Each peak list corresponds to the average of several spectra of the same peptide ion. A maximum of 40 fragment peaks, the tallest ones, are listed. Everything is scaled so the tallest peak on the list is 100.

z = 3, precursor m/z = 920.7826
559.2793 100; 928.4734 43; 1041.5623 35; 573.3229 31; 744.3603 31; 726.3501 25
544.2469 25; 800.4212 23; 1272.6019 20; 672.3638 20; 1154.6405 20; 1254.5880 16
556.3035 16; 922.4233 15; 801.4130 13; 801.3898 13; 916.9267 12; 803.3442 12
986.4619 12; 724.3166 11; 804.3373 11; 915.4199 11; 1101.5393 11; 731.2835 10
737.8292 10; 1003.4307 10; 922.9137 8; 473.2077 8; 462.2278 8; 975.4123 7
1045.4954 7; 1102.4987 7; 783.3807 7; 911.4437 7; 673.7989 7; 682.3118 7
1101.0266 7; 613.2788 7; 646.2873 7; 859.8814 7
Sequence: LAC[Carbamidomethyl]QATVGNADSTGQ[Deamidated]MIIQQLPEWK (95%)
PTMs: carbamidomethylation on C3 and deamidation on Q15
Cleavages seen: 13 of 24
Order taken from the database: L1-Q4, T6-V7, D11-M16, E23-K25
Fragment matches: 559.2793 [y4], 928.4734 [y7], 1041.5623 [y8], 744.3603 [b7], 726.3501 [b7-H2O], 544.2469 [b5], 800.4212 [y6], 672.3638 [y5], 1154.6405 [y9], 801.4130 [y6 M+1], 801.3898 [b8], 986.4619 [b10], 915.4199 [b9], 473.2077 [b4], 462.2278 [y3], 783.3807 [b8-H2O], 911.4437 [y7-NH3]

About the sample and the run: Species sampled: Zea mays. Note that fragmentation was by CID.